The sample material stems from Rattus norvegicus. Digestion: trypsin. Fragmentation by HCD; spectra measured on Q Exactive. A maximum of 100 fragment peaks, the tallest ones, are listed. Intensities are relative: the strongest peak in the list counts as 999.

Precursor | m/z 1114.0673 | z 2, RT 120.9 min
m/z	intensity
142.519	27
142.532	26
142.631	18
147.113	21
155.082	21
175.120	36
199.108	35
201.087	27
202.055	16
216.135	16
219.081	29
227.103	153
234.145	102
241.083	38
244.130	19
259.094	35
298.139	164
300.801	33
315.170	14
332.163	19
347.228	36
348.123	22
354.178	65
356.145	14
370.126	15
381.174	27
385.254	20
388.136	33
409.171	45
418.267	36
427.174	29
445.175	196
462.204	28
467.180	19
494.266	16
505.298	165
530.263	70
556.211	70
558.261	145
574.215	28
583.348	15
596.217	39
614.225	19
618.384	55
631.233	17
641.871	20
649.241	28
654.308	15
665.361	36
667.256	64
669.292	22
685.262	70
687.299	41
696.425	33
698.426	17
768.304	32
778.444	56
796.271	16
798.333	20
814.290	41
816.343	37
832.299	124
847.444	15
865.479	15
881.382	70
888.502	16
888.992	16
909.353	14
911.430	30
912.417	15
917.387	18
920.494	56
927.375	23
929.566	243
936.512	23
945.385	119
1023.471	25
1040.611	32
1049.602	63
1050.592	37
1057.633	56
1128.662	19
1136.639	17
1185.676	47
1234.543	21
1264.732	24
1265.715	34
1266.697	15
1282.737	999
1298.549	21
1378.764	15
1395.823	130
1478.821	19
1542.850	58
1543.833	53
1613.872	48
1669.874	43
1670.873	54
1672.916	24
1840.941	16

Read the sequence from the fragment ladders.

Precursor neutral mass is 2226.120 Da (m/z 1114.0673, charge state 2+).

Here is the y series, read from the C-terminus and starting from water plus a proton (19.018):
y1 147.113: +128.095 = K
y2 234.145: +87.032 = S
y3 347.228: +113.083 = L/I
y4 418.267: +71.039 = A
y5 505.298: +87.031 = S
y6 618.384: +113.086 = L/I
y? 929.566: +311.182 = residues left unassigned
y? 1057.633: +128.067 = Q
y? 1128.662: +71.029 = A
y? 1185.676: +57.014 = G
y? 1282.737: +97.061 = P
y? 1395.823: +113.086 = L/I
y? 1542.850: +147.027 = M(+15.99)
y? 1613.872: +71.022 = A
MH+ - last y ion: 613.26 = residues left unassigned

The b ladder begins at 1.007 (a proton) and is read from the N-terminus:
b2 259.094: +258.087 = tentatively E + E
b3 388.136: +129.042 = E
b5 614.225: +226.089 = tentatively E + P, order unknown
b6 685.262: +71.037 = A
b7 832.299: +147.037 = M(+15.99)
b8 945.385: +113.086 = L/I
b? 1298.549: +353.164 = residues left unassigned

Sequence with mass gaps: [258.087]E[226.089]AM[+15.9949]LPGAQ[311.182]LSALSK. Any L could be I.

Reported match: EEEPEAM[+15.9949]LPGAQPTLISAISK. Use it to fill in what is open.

EE weighs 258.085, for the gap of 258.087.
PE weighs 226.095, for the gap of 226.089.
PTL weighs 311.185, for the gap of 311.182.
Whole peptide: calculated 2226.109 Da, measured 2226.120.

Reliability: 99%
Ions assigned: y1 = 147.113, internal PG = 155.082, internal PT = 199.108, internal EA = 201.087, y2-H2O = 216.135, internal AM[+15.9949] = 219.081, internal EP = 227.103, y2 = 234.145, b2-H2O = 241.083, b2 = 259.094, internal PEA = 298.139, internal AM[+15.9949]L = 332.163, y3 = 347.228, internal EAM[+15.9949] = 348.123, internal PGAQ = 354.178, internal EEP = 356.145, b3-H2O = 370.126, b3 = 388.136, y4 = 418.267, internal PEAM[+15.9949] = 445.175, b4-H2O = 467.180, y5 = 505.298, internal PEAM[+15.9949]L = 558.261, internal PTLISA = 583.348, b5-H2O = 596.217, b5 = 614.225, y6 = 618.384, y13++ = 641.871, b6-H2O = 667.256, b6 = 685.262, y14++ = 698.426, b7-CH4SO = 768.304, b7-H2O = 814.290, b7 = 832.299, y18-CH4SO++ = 888.502, a8 = 917.387, y18++ = 920.494, b8-H2O = 927.375, y9 = 929.566, b8 = 945.385, y10-NH3 = 1040.611, y10 = 1057.633, y11 = 1128.662, y12 = 1185.676, y13-H2O = 1264.732, y13-NH3 = 1265.715, y13 = 1282.737, b12 = 1298.549, y14 = 1395.823, y15 = 1542.850, y16 = 1613.872